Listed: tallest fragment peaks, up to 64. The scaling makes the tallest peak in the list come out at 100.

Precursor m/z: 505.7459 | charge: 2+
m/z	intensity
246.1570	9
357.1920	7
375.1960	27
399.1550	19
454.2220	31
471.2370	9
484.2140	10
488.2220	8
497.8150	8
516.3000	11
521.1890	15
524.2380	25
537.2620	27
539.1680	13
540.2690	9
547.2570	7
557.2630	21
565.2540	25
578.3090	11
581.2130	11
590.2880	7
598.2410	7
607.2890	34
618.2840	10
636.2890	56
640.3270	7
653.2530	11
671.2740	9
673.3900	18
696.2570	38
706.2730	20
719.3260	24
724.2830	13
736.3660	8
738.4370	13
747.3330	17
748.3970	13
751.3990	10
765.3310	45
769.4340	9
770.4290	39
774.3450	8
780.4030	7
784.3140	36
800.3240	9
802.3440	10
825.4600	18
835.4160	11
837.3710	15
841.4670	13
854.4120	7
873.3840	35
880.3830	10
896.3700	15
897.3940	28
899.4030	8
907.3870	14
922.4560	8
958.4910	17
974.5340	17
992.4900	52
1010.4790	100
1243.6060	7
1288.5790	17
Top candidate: LLADQAEAR and an aluminium ion in place of three protons (+23.958 Da), position not fixed by the fragments (highly likely)
From protein: Large ribosomal subunit protein eL19 (RPL19, P84098)
Residues: 154-162
Neutral mass: 1009.477 Da
Interpreted peaks:
* 246.1570 = y2
* 375.1960 = y3
* 537.2620 = a5
* 557.2630 = y5-17
* 565.2540 = b5
* 618.2840 = b6-18
* 636.2890 = b6
* 765.3310 = b7
* 784.3140 = y7
* 897.3940 = y8
* 1010.4790 = parent

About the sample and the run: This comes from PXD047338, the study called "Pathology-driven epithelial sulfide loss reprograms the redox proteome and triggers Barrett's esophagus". Sample organism: Homo sapiens. Experimental condition: material: esophageal biopsy. The protease used was trypsin. Instrument of acquisition: timsTOF Pro 2.